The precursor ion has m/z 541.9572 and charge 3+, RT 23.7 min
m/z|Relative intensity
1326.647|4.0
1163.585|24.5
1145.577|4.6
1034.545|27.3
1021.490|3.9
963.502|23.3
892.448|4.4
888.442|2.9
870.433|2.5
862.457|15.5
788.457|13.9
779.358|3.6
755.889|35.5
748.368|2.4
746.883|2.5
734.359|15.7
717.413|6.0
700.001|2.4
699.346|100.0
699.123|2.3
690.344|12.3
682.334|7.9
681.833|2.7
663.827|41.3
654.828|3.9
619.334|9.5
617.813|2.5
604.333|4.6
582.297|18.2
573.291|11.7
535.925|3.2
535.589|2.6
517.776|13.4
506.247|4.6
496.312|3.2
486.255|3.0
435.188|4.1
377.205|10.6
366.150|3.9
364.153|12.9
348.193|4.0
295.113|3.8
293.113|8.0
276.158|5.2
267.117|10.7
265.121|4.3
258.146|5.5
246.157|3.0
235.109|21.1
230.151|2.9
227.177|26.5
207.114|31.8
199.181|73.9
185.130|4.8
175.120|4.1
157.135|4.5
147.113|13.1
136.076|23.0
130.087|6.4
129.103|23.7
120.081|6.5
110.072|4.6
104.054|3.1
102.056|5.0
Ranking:
  LLAYEATKDLETEK - 0.99
Elemental formula: C72H118N16O26
Theoretical neutral mass: 1622.8403 Da
Precursor mass error: +5.8 ppm
Matched intensity: 86%
Protein's organism: Nitratidesulfovibrio vulgaris
Neutral mass: 1622.850 Da
Peak annotations: 102.056 immonium E | 129.103 y1-H2O | 130.087 y1-NH3 | 136.076 immonium Y | 147.113 y1 | 157.135 internal LA-CO | 185.130 internal LA | 199.181 a2 | 207.114 internal AY-CO | 227.177 b2 | 230.151 internal TK | 235.109 internal AY | 258.146 y2-H2O | 265.121 internal YE-CO | 276.158 y2 | 293.113 internal YE | 348.193 internal LAY | 364.153 internal AYE | 377.205 y3 | 435.188 internal AYEA | 486.255 internal KDLE | 506.247 y4 | 517.776 y9++ | 573.291 y10-H2O++ | 582.297 y10++ | 619.334 y5 | 654.828 y11-H2O++ | 663.827 y11++ | 690.344 y12-H2O++ | 699.346 y12++ | 734.359 y6 | 746.883 y13-H2O++ | 755.889 y13++ | 862.457 y7 | 963.502 y8 | 1034.545 y9 | 1145.577 y10-H2O | 1163.585 y10 | 1326.647 y11
Probably co-isolated: MYAIIETGGK [z=2] - 295.113 b2 | 366.150 b3 | 604.333 y6 | 717.413 y7 | 788.457 y8

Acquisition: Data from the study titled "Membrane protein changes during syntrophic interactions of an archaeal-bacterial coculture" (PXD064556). The study covers Nitratidesulfovibrio vulgaris str. Hildenborough and Methanococcus maripaludis S2. Sample conditions: material: whole cells; medium: CCMA medium, anaerobic, 37 °C; time: stationary phase. Proteins were proteolysed with trypsin. The mass spectrometer used was Orbitrap Exploris 480, with HCD as the fragmentation method.